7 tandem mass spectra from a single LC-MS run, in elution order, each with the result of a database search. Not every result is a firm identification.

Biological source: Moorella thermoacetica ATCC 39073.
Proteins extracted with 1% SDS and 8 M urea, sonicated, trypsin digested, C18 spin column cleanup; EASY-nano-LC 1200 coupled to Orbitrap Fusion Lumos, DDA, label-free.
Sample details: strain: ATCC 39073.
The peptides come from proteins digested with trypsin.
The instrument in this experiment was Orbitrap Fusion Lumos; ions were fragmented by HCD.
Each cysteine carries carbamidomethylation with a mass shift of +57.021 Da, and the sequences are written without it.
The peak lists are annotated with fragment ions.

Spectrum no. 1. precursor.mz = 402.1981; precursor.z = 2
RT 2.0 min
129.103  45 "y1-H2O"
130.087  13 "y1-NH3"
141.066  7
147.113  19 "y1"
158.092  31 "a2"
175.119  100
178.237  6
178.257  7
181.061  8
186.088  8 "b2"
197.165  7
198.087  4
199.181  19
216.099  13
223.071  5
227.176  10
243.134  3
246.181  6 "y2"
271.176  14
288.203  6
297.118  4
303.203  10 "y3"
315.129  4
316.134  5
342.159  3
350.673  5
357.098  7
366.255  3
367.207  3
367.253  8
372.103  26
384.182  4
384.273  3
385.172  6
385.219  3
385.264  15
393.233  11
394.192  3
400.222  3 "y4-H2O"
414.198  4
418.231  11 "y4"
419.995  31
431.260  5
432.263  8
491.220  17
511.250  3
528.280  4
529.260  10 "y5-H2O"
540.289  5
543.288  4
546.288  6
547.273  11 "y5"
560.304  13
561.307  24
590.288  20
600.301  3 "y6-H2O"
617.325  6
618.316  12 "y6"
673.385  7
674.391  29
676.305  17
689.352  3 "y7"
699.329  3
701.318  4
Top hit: NAAEN[Deamidated]GVK (0.98)
Share of listed intensity explained: 26%; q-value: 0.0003; Residues whose order the peaks leave open: none

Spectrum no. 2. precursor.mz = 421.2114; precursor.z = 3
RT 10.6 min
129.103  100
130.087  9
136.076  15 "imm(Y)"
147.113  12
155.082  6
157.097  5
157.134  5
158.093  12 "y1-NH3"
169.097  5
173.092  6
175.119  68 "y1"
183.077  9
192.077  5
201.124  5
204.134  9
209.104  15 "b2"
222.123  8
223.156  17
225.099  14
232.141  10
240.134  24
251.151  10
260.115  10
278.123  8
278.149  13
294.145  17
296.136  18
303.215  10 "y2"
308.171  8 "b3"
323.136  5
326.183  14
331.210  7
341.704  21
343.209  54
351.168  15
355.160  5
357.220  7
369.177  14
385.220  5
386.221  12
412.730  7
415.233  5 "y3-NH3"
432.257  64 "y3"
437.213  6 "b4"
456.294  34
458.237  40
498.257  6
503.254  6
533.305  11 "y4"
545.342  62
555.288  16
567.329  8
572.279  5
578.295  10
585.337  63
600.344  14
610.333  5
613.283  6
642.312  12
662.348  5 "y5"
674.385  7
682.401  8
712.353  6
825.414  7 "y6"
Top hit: AHVEYETEKR (0.99)
Share of listed intensity explained: 22%; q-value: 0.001; Residues whose order the peaks leave open: A1-H2

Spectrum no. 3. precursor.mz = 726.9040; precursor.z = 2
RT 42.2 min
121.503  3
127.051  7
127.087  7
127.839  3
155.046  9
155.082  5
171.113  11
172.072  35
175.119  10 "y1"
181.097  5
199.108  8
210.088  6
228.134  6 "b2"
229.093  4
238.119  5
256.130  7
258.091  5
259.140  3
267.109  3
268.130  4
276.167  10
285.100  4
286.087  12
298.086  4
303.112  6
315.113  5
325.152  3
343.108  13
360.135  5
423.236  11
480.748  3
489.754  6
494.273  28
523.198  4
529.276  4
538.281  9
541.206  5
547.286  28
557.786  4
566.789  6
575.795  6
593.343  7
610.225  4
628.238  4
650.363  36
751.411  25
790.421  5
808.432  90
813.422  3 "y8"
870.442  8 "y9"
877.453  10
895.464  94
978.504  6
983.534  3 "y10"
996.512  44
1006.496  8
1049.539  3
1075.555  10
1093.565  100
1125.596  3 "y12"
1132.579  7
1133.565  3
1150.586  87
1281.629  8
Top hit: VQVAAIGPAAENGVR isolated at M+1 (0.50)

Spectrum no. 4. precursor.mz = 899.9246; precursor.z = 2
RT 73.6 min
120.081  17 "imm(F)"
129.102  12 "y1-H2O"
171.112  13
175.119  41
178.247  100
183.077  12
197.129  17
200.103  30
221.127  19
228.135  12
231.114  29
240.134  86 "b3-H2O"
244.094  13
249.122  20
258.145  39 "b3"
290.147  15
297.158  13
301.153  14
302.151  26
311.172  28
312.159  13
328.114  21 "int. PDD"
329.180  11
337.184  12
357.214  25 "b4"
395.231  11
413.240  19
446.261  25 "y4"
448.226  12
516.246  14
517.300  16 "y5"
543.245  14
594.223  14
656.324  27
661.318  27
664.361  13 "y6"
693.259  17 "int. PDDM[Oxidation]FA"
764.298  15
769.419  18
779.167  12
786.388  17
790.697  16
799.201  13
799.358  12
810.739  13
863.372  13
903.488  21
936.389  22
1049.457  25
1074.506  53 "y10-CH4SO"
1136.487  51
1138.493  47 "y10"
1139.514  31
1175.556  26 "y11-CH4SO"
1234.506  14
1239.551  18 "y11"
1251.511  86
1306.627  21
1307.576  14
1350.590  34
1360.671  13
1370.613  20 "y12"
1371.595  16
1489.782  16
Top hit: GSIVAMTPDDM[Oxidation]FAAVEK isolated at M+1 (0.99)
Share of listed intensity explained: 29%; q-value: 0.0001; Residues whose order the peaks leave open: G1-I3, P8-M11, A14-K17

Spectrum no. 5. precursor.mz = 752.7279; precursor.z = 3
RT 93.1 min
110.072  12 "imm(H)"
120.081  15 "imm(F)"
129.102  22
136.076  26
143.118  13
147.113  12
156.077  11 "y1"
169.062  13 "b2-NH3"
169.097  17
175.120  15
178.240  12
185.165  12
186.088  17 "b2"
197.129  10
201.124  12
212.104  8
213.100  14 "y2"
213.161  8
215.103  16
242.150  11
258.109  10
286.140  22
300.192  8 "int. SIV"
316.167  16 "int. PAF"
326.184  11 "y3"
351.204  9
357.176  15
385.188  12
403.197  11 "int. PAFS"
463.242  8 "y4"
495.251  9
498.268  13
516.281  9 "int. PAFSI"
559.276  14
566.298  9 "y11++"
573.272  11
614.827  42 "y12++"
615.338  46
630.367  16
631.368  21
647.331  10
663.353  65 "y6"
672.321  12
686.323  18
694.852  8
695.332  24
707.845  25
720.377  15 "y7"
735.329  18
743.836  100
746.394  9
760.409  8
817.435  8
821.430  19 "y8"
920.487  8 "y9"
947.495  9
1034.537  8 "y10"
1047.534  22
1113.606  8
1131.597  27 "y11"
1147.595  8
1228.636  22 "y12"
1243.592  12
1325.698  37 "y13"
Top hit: GQPAFSIVMPPPNVTGSLHLGH (0.99)
Share of listed intensity explained: 37%; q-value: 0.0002; Residues whose order the peaks leave open: G1-Q2, P3-M9, S17-L18

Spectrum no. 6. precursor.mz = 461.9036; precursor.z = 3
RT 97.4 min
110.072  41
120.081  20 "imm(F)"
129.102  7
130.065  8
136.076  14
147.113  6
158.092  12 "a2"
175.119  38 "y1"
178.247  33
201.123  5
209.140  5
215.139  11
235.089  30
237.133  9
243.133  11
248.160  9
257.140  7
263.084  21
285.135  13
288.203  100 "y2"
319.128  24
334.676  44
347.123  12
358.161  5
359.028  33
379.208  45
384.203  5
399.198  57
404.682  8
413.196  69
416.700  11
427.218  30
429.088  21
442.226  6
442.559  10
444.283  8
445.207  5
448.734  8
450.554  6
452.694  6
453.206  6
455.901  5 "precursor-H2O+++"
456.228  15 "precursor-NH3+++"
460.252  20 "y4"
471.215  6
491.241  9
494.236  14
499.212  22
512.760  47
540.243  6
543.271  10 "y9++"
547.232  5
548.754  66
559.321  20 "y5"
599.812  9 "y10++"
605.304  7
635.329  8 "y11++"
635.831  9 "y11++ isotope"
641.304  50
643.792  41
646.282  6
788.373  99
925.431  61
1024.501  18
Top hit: NAIFVLEVGDLR with a calcium ion in place of two protons (+37.947 Da) (unlocalised) (0.90)

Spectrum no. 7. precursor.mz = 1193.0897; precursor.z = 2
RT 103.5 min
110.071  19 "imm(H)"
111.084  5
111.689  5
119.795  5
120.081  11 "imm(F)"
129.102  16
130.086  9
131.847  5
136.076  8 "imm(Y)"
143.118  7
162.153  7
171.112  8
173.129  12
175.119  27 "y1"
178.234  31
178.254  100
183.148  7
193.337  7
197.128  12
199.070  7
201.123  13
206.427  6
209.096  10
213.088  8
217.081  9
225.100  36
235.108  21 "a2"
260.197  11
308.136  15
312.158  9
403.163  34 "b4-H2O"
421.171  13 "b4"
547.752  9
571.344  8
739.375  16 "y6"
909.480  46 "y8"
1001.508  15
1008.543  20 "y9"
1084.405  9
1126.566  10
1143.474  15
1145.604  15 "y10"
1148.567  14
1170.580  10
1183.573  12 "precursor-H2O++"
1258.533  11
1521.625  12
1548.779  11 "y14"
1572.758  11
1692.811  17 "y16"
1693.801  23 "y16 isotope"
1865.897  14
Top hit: DFGTVTAGSSNTTHVGISYNSLR isolated at M+1 (0.85)
Share of listed intensity explained: 37%; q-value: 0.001; Residues whose order the peaks leave open: D1-T4, V5-A7, G8-S9, S10-T13, G16-I17, S18-L22